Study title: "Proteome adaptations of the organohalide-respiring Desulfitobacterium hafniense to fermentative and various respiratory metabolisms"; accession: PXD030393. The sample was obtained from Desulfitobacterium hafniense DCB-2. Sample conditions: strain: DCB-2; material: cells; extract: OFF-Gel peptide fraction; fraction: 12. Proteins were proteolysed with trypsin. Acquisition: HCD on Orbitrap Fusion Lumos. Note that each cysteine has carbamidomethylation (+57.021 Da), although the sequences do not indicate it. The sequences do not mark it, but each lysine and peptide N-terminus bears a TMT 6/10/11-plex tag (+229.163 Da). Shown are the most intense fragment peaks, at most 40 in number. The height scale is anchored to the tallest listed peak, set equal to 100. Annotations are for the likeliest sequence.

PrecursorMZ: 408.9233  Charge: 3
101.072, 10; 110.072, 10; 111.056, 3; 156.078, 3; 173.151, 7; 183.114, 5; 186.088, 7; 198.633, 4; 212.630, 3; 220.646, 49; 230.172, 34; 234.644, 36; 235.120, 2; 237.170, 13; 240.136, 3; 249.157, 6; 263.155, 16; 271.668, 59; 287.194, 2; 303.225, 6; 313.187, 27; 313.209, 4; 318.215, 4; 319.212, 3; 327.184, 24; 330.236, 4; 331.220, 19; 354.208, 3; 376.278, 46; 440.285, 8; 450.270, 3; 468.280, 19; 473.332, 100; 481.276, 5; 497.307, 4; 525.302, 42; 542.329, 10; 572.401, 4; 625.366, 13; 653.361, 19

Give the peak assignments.
376.28 (y1); 473.33 (y2); 237.17 (y2^2); 572.40 (y3); 331.22 (b1); 468.28 (b2); 234.64 (b2^2); 525.30 (b3); 263.16 (b3^2); 653.36 (b4); 327.18 (b4^2); 450.27 (b2-H2O); 303.23 (a1); 440.29 (a2); 497.31 (a3); 625.37 (a4); 186.09 (GQ internal); 101.07 (imm Q); 110.07 (imm H); 230.17 (intact tag)

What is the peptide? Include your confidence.
THGQVPK (prob. 0.99)